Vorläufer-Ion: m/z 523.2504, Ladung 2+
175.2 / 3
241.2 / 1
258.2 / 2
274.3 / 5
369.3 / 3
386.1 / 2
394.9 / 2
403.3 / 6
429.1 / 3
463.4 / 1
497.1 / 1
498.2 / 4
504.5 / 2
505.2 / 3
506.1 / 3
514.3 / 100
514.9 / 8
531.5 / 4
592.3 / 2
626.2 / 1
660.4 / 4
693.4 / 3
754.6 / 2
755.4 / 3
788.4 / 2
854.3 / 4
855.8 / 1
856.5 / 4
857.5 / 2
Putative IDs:
1) QEQEQEVR: very high
Mods: none | Elemental formula: C41H68N14O18 | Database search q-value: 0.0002 | Precursor neutral mass: 1044.486 Da | Order not fixed by the main ion series: Q1-E2
Fragment ions:
parent-H2O²⁺: 514.3
y3: 403.3
y2: 274.3
y4: 531.5
y5: 660.4
b4-NH3: 498.2
y1: 175.2
b3-NH3: 369.3
b6-NH3: 755.4
y6: 788.4
b2: 258.2

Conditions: Species in the dataset: Bathymodiolus thermophilus and Bathymodiolus azoricus. For digestion, trypsin was used. MS2 resolution: low (0.5 m/z tolerance).